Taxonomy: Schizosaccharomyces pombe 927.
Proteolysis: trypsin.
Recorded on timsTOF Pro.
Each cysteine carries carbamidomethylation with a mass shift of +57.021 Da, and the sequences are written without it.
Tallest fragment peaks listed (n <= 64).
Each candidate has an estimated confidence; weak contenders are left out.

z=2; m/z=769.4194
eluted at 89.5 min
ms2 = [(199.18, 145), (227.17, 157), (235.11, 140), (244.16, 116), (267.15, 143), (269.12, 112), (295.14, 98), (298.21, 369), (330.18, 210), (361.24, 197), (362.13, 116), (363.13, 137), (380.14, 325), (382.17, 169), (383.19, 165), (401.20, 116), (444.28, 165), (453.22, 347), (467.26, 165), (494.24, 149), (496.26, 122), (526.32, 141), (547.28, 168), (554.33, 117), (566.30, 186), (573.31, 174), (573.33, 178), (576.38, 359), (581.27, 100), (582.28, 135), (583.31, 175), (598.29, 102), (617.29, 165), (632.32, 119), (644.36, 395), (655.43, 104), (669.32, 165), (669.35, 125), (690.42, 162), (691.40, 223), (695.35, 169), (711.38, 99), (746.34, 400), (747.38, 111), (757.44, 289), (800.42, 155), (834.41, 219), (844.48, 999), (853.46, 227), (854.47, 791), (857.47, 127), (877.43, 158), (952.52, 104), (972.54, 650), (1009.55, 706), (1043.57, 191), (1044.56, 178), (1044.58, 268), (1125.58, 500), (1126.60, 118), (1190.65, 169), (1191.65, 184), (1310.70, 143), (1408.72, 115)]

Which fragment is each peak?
{"y2": 244.16, "b3-H2O": 330.18, "y4": 444.28, "internal SFFA": 453.22, "internal FFAQ": 494.24, "b5": 566.30, "y5": 573.33, "y6": 644.36, "y12²⁺": 669.35, "y7": 757.44, "y8": 844.48, "b8-NH3": 877.43, "y9": 972.54, "y10": 1043.57, "y11": 1190.65, "y11 13C": 1191.65}

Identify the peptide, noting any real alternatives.
ISFFAQSLAESIPK - confident
Probable co-eluting peptide: IIALDGVYDTIITK, 2+, precursor 767.94. Ions: b2 227.17, b3 298.21, y3 361.24, b5 526.32, y7 853.46, y9 1009.55